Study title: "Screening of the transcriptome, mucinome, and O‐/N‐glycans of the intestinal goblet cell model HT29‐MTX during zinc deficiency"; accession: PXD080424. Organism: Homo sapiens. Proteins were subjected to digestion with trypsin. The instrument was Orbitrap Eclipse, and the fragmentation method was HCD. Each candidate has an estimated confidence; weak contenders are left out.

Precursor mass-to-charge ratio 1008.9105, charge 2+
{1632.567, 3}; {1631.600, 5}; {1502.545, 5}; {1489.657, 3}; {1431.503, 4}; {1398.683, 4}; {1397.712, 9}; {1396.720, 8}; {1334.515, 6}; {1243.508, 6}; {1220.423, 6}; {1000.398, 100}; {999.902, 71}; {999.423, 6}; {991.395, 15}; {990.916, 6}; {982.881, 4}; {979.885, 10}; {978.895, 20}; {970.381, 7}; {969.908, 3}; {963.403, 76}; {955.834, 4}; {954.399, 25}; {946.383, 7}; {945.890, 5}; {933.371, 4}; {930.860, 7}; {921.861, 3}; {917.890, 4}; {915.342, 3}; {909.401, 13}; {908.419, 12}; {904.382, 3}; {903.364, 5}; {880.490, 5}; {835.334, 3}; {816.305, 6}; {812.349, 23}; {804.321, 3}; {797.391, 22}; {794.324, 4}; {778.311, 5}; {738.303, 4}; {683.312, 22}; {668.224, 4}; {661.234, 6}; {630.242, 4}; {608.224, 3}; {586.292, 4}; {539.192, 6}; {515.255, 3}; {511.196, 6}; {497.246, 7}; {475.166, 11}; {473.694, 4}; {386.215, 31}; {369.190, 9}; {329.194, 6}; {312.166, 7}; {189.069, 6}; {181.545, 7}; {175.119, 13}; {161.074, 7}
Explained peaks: 175.119 -> y1; 329.194 -> y3; 386.215 -> y4; 515.255 -> y5; 586.292 -> y6; 797.391 -> y8; 778.311 -> y15^2; 189.069 -> b2; 794.324 -> b8; 1220.423 -> b11; 1431.503 -> b13; 1502.545 -> b14; 1631.600 -> b15; 312.166 -> y3-NH3; 369.190 -> y4-NH3; 497.246 -> y5-H2O; 683.312 -> y7-NH3; 946.383 -> y9-H2O; 473.694 -> y9-H2O^2; 1334.515 -> y13-NH3; 161.074 -> a2; 999.902 -> precursor-H2O^2; 1000.398 -> precursor-NH3^2
Possible peptides:
1. GMLC[+57.0215]GFGAVC[+57.0215]EPNAEGPGR and a calcium ion in place of two protons (+37.947 Da), position not fixed by the fragments: good, 90%
From protein: Agrin (AGRN, O00468)
Taxon: Homo sapiens